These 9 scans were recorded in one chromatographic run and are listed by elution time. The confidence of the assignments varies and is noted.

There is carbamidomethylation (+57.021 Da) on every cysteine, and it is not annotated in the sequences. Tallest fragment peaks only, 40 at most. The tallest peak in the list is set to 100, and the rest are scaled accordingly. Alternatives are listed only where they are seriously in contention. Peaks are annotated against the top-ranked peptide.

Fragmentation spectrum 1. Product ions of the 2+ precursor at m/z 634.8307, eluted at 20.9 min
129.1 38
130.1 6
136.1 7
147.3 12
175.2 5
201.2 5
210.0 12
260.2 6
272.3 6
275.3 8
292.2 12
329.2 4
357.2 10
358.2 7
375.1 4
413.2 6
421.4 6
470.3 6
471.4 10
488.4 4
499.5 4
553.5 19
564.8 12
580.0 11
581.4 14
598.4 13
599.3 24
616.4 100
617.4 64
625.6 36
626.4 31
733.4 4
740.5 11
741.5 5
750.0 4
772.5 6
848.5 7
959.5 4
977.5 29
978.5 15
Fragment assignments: 147.3 y1, 275.3 y2, 848.5 y7, 977.5 y8, 553.5 y9^2, 292.2 b2, 421.4 b3, 129.1 y1-H2O, 616.4 y5-H2O, 959.5 y8-H2O, 625.6 p-H2O^2, 978.5 y8 13C
Best match: YKEDVDLMKK
Confidence: firm
Precursor error: -1.1 ppm | Neutral mass: 1267.647 Da

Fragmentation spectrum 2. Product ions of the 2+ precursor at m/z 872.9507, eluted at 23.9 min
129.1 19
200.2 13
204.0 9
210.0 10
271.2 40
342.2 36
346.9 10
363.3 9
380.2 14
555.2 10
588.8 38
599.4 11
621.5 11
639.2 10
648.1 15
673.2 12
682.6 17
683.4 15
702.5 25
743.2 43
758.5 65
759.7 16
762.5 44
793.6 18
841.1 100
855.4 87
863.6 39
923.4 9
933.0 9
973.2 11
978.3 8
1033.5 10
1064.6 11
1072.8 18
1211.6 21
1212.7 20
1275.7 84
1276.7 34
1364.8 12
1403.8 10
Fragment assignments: 363.3 y3, 1275.7 y12, 1403.8 y13, 702.5 y13^2, 271.2 b3, 342.2 b4, 129.1 y1-H2O, 1364.8 b14-H2O, 863.6 p-H2O^2, 1276.7 y12 13C
Best match: AAQAKPVQGVLGM(ox)DSEK
Confidence: good
Precursor error: +2.5 ppm | Neutral mass: 1743.887 Da

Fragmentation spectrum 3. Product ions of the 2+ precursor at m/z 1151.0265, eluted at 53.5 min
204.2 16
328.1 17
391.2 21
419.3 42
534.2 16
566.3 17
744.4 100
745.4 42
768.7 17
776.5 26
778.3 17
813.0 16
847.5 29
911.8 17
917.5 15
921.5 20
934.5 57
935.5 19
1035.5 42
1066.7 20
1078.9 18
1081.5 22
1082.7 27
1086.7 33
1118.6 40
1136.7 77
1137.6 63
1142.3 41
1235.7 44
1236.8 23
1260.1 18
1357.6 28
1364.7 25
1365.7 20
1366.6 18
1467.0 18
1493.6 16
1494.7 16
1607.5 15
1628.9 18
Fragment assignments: 534.2 y4, 776.5 y6, 847.5 y7, 934.5 y8, 1035.5 y9, 1136.7 y10, 1235.7 y11, 1364.7 y12, 419.3 b4, 566.3 b5, 1066.7 b9, 917.5 y8-NH3, 1142.3 p-H2O^2, 935.5 y8 13C, 1137.6 y10 13C, 1236.8 y11 13C, 1365.7 y12 13C
Best match: AAEFFQNEEVTTSANQCNLK
Confidence: firm
Precursor error: +0.2 ppm | Neutral mass: 2300.038 Da

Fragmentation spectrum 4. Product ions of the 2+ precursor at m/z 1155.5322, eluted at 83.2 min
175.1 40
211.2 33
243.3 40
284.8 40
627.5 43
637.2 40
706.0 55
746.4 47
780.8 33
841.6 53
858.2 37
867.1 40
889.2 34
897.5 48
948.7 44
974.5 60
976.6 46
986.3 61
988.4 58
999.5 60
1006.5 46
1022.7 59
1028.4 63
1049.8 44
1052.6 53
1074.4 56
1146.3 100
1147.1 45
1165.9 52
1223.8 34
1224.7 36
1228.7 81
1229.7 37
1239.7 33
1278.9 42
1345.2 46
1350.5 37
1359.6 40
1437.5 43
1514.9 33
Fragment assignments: 1028.4 y9, 1228.7 y11, 637.2 b6 or y6, 1146.3 p-H2O^2, 1229.7 y11 13C
Best match: GYITSDCDAVSIIYDAQGYAK
Confidence: tentative
Neutral mass: 2309.050 Da

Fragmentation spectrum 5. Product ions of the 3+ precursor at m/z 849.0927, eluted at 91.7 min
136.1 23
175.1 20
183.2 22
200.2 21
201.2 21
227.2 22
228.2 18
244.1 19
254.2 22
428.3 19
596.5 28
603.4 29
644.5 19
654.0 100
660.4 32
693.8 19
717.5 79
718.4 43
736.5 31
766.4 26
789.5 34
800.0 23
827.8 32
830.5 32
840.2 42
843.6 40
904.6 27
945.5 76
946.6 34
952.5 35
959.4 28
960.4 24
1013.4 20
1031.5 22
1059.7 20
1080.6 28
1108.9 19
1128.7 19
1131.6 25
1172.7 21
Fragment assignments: 175.1 y1, 603.4 y5, 660.4 y6, 717.5 y7, 945.5 y9, 1172.7 y11, 736.5 y14^2, 596.5 b7, 1131.6 b12, 1128.7 y22-H2O^2, 183.2 b2-H2O, 254.2 b3-H2O, 830.5 y8 or b9, 718.4 y7 13C, 946.6 y9 13C
Best match: VTAPGGISFEDGIENIDIGGPAM(ox)IR
Confidence: firm
Precursor error: +1.3 ppm | Neutral mass: 2544.256 Da

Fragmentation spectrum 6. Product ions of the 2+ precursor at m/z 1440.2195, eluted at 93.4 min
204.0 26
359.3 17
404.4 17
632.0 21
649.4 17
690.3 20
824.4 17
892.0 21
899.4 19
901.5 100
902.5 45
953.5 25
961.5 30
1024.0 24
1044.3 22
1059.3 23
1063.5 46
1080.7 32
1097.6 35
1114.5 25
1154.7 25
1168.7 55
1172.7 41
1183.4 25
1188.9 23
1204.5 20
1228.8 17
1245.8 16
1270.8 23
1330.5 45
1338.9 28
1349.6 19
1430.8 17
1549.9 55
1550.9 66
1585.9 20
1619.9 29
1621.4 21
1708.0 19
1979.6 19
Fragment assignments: 901.5 y7, 1097.6 y9, 1168.7 y10, 1338.9 y12, 1549.9 y15, 1708.0 y17, 1183.4 y23^2, 899.4 b10, 1059.3 b11, 1172.7 b12, 1330.5 b14, 1080.7 y9-NH3, 1154.7 b12-H2O, 902.5 y7 13C
Best match: GPTSDGDLGVCISAPGGAVAPVPTWTLQR
Confidence: good
Precursor error: -1.4 ppm | Neutral mass: 2878.424 Da

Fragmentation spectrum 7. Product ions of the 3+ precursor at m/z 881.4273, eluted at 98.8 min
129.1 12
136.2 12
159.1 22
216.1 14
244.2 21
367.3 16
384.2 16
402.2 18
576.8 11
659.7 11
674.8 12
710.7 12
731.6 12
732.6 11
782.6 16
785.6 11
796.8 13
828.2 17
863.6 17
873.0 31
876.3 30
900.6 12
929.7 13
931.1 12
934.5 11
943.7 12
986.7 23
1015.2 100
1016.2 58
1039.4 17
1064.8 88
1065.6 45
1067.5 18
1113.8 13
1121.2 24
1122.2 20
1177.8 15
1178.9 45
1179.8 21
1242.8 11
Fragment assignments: 828.2 y14^2, 986.7 y17^2, 1015.2 y18^2, 1064.8 y19^2, 1121.2 y20^2, 1178.9 y21^2, 1242.8 y23^2, 159.1 b2, 216.1 b3, 402.2 b5, 129.1 y1-H2O, 244.2 y2-H2O, 384.2 b5-H2O
Best match: SAGADIVGSDDLIEQIKGGFMEFDK
Confidence: good
Precursor error: +0.7 ppm | Neutral mass: 2641.260 Da

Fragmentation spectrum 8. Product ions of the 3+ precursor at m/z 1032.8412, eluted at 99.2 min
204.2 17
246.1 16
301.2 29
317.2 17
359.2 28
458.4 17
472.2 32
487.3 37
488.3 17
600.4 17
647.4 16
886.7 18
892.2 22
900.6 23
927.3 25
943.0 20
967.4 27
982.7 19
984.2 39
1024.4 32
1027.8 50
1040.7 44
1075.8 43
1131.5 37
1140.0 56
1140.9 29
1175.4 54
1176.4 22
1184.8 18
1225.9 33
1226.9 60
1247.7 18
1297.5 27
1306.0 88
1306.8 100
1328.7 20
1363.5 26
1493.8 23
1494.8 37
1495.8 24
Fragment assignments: 317.2 y3, 600.4 y6, 900.6 y8, 927.3 y17^2, 1075.8 y20^2, 1140.0 y21^2, 1175.4 y22^2, 1225.9 y23^2, 1306.0 y24^2, 487.3 b5, 647.4 b6, 1131.5 b11
Best match: ATSNICTAQALLANMTAMYAVYHGPEGLK
Confidence: good
Precursor error: +4.5 ppm | Neutral mass: 3095.502 Da

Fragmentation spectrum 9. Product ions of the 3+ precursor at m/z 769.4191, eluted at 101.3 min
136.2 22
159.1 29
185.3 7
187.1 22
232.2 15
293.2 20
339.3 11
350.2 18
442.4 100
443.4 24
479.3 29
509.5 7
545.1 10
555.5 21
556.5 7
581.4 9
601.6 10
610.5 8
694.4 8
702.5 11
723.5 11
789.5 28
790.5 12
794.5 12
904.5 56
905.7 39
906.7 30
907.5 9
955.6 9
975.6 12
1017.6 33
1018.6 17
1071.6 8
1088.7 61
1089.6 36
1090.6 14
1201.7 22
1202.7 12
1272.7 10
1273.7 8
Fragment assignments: 232.2 y2, 442.4 y4, 1089.6 y10, 789.5 b8, 904.5 b9, 1017.6 b10, 509.5 b10^2, 1071.6 y10-H2O, 1272.7 y12-NH3, 136.2 immonium Y, 443.4 y4 13C, 790.5 b8 13C, 905.7 b9 13C, 1018.6 b10 13C, 1090.6 y10 13C, 1273.7 y12-NH3 13C
Best match: SLALALYGDISLTQITGM(ox)PLGR
Confidence: good
Precursor error: +0.1 ppm | Neutral mass: 2305.235 Da

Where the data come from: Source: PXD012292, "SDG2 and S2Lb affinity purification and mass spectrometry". The material is from Arabidopsis thaliana. Affinity purification-mass spectrometry was used to identify proteins interacting with the Arabidopsis histone H3K4 methyltransferase SDG2 and the COMPASS-like subunit S2Lb. Immunoprecipitates from myc-SDG2 and S2Lb-GFP expressing seedlings were compared with wild-type seedling controls across biological replicates. Experimental condition: material: seedlings; time: 10 days old. Peptides were produced with trypsin as the protease. Recorded on Orbitrap Fusion. Fragment m/z values are accurate only to about 0.5.